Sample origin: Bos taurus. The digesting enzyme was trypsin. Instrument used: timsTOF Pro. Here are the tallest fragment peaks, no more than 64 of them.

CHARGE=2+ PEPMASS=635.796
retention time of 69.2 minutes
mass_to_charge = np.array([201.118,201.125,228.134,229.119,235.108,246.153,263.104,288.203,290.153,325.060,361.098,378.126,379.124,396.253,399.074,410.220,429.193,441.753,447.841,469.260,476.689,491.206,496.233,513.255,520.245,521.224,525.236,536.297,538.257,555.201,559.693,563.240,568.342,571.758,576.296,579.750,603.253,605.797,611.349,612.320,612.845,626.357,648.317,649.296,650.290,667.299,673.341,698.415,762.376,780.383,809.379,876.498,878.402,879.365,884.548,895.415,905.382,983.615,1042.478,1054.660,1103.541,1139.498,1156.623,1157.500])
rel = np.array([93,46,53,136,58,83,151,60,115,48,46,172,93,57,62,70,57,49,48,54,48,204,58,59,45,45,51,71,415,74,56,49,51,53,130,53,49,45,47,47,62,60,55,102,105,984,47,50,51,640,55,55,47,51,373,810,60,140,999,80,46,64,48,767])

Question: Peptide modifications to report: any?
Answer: No reportable modification.

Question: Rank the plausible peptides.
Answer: IDFDLEEYAR
Reliability: confident, 99%

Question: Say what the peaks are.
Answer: 201.125 = a2 | 229.119 = b2 | 246.153 = y2 | 378.126 = int DFD | 491.206 = b4 | 520.245 = y4-H2O | 521.224 = y4-NH3 | 538.257 = y4 | 649.296 = y5-H2O | 667.299 = y5 | 762.376 = y6-H2O | 780.383 = y6 | 895.415 = y7 | 1042.478 = y8 | 1139.498 = y9-H2O | 1157.500 = y9

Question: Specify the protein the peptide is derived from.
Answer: Cytosolic non-specific dipeptidase (CNDP2, Q3ZC84), residues 280 to 289.

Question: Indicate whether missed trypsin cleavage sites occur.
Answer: No.

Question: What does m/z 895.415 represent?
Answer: For m/z 895.415, the assignment is y7: the last 7 residues (DLEEYAR), charge 1+.

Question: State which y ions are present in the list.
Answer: y2, y4, y5, y6, y7, y8 and y9.